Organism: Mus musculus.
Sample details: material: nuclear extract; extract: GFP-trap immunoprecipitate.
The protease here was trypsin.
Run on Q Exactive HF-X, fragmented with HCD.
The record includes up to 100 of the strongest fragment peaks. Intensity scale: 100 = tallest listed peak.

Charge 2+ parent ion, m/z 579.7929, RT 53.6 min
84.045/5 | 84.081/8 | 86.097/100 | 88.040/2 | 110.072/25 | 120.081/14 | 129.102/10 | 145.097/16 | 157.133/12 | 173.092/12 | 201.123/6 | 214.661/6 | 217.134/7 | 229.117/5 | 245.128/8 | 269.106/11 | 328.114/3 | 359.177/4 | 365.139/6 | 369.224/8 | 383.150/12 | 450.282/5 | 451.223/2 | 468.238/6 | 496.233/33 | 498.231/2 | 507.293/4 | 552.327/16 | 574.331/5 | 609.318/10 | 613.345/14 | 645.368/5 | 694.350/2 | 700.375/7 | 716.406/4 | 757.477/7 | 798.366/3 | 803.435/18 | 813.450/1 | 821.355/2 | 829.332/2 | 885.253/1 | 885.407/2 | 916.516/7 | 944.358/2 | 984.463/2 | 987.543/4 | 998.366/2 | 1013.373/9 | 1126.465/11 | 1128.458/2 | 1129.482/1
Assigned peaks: 369.224 y3 +PPR | 613.345 y5 +PF | 700.375 y6 +S | 813.450 y7 +L | 984.463 b9 | 328.114 b3-H2O | 84.045 imm(E-H2O) | 86.097 imm(L/I) | 88.040 imm(D) | 120.081 imm(F)
Proposed peptides: {"ETDLSPFPPR": "confident"}
Modified residues: none
Chemical formula: C52H79N13O17
Calculated monoisotopic mass: 1157.5717 Da
Mass error: -0.4 ppm
Share of listed intensity explained: 33%
Cleavages seen: 5 of 9
From protein: Protein ECT2 (Ect2, Q07139)
Position in protein: 393-402
Protein's organism: Mus musculus
Stretches of unproven order: E1-D3, P6-F7